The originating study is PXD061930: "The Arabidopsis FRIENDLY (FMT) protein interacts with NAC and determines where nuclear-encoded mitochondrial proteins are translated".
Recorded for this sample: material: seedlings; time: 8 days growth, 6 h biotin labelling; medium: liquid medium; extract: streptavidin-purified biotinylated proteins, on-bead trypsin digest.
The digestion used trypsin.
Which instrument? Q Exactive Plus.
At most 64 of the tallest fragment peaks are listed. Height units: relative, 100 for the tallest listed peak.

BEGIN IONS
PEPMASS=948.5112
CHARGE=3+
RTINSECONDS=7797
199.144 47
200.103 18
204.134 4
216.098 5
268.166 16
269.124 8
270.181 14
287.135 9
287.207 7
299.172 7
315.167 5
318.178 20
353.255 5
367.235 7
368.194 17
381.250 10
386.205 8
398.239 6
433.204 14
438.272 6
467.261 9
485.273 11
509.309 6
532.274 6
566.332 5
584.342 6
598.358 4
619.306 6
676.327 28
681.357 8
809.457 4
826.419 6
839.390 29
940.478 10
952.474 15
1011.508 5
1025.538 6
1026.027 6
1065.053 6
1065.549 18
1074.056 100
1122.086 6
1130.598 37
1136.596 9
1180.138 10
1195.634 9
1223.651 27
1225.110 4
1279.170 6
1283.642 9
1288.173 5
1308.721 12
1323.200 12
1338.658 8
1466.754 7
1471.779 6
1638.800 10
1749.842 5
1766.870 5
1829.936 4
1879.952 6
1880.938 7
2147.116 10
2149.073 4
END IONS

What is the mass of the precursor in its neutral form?
Neutral mass = 3 × (m/z − 1.00728) = 2842.512 Da.

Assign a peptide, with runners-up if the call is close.
VVAQSVLPGILQGDKSDALLYGSVDNGK, firm, 99%

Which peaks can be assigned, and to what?
199.144,b2
200.103,int(AQ)
204.134,y2
216.098,int(QS)
268.166,int(LPG)
269.124,int(AQS-H2O)
270.181,b3
287.135,int(AQS)
299.172,int(VAQ)
315.167,int(QSV)
318.178,y3
367.235,int(VLPG)
381.250,int(LPGI)
386.205,int(VAQS)
398.239,b4
433.204,y4
467.261,b5-H2O
485.273,b5
509.309,int(PGILQ)
532.274,y5
566.332,b6-H2O
584.342,b6
619.306,y6
676.327,y7
839.390,y8
940.478,y18++
952.474,y9
1025.538,y20++
1065.053,y21-H2O++
1065.549,y10
1074.056,y21++
1122.086,y22-NH3++
1130.598,y22++
1136.596,y11
1180.138,y23++
1223.651,y24++
1279.170,y25-NH3++
1323.200,y26++
1338.658,y13
1466.754,y14
1638.800,y16
1749.842,y17-NH3
1766.870,y17
1879.952,y18
2147.116,y21